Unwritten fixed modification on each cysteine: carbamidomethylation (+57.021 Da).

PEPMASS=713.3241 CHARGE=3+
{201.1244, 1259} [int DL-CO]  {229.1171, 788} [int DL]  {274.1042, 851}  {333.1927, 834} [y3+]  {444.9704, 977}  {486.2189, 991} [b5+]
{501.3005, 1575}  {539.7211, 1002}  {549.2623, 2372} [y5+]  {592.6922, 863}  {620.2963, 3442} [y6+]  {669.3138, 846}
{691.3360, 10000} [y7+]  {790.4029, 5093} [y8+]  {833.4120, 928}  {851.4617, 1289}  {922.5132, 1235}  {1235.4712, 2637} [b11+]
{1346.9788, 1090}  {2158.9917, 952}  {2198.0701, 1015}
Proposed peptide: GVDDVDEEFNDLVAASEASR
Chance of being right: 90%
Modifications: none
Elemental formula: C88H136N24O38
Calculated mass: 2136.9447 Da
Mass error: +2.7 ppm
Explained intensity: 68%
Cleavages seen: 7 of 19
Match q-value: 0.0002
Measured neutral mass: 2136.950 Da

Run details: The material is from Nicotiana benthamiana. Recorded for this sample: material: leaf; treatment: biotin labelling; extract: streptavidin enrichment of biotinylated proteins. Protein cleavage by trypsin. Data were collected with HCD fragmentation on Q Exactive.